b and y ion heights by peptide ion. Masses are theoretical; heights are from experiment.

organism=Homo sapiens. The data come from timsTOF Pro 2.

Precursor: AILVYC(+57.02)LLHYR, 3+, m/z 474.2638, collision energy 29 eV
298.213; 266 "b3"
338.182; 419 "y2"
351.208; 276 "y5^2+"
475.241; 999 "y3"
512.755; 495 "y7^2+"
562.289; 593 "y8^2+"
588.325; 327 "y4"
618.832; 355 "y9^2+"
701.409; 339 "y5"
861.440; 358 "y6"
1024.503; 374 "y7"

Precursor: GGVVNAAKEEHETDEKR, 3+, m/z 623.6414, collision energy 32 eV
303.214; 699 "y2"
547.283; 395 "y4"
648.331; 508 "y5"
650.810; 999 "y10^2+"
686.329; 791 "y11^2+"
721.847; 578 "y12^2+"
777.374; 408 "y6"
778.869; 586 "y13^2+"
828.403; 704 "y14^2+"
914.433; 447 "y7"

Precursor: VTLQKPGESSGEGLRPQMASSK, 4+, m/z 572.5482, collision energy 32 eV
201.123; 370 "b2"
234.145; 623 "y2"
321.177; 793 "y3"
442.266; 589 "b4"
452.737; 726 "y8^2+"
523.254; 270 "y5"
537.790; 999 "y10^2+"
570.361; 420 "b5"
602.311; 330 "y11^2+"
630.822; 709 "y12^2+"
674.338; 496 "y13^2+"
717.854; 373 "y14^2+"
748.366; 473 "y7"
810.886; 373 "y16^2+"
853.478; 396 "b8"
859.412; 982 "y17^2+"
904.467; 306 "y8"
923.460; 436 "y18^2+"
940.510; 936 "b9"
987.489; 420 "y19^2+"
1027.520; 206 "b20^2+"
1027.542; 350 "b10"
1260.636; 480 "y12"
1347.669; 210 "y13"

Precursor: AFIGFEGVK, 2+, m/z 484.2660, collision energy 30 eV
219.113; 481 "b2"
303.203; 397 "y3"
432.245; 431 "y4"
579.314; 187 "y5"
636.335; 999 "y6"
749.419; 887 "y7"
896.488; 437 "y8"

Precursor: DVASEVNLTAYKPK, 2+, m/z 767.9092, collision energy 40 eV
215.103; 412 "b2"
244.166; 623 "y2"
286.140; 999 "b3"
372.261; 349 "y3"
373.172; 134 "b4"
502.214; 329 "b5"
535.324; 376 "y4"
601.283; 387 "b6"
606.361; 351 "y5"
707.409; 299 "y6"
820.493; 236 "y7"
828.410; 288 "b8"
929.457; 172 "b9"
934.536; 260 "y8"
1033.604; 308 "y9"
1162.647; 233 "y10"
1163.558; 211 "b11"
1249.679; 118 "y11"

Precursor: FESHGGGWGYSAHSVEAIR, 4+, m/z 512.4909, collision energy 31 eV
359.240; 762 "y3"
406.225; 701 "y7^2+"
485.259; 999 "y9^2+"
488.283; 616 "y4"
587.351; 737 "y5"
595.302; 903 "y11^2+"
615.252; 696 "b6"
672.274; 590 "b7"
674.383; 575 "y6"
745.363; 651 "y14^2+"
811.442; 666 "y7"
882.479; 681 "y8"
969.511; 282 "y9"

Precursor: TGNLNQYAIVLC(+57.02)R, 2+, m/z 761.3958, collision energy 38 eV
273.119; 625 "b3"
335.150; 223 "y2"
386.203; 207 "b4"
448.234; 461 "y3"
500.246; 299 "b5"
547.302; 386 "y4"
628.305; 436 "b6"
660.386; 999 "y5"
731.423; 528 "y6"
791.368; 175 "b7"
862.405; 273 "b8"
894.487; 386 "y7"
975.489; 112 "b9"
1022.545; 295 "y8"
1074.558; 249 "b10"
1136.588; 378 "y9"
1249.672; 175 "y10"

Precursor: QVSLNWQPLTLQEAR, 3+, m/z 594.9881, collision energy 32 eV
315.166; 449 "b3"
464.267; 374 "y8^2+"
503.257; 513 "y4"
542.293; 238 "b5"
616.341; 379 "y5"
717.389; 478 "y6"
830.473; 323 "y7"
856.431; 259 "b7"
927.526; 999 "y8"

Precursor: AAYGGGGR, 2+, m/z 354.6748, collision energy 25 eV
232.140; 597 "y2"
346.183; 213 "y4"
403.205; 833 "y5"
534.231; 999 "b7"
566.268; 502 "y6"
637.305; 497 "y7"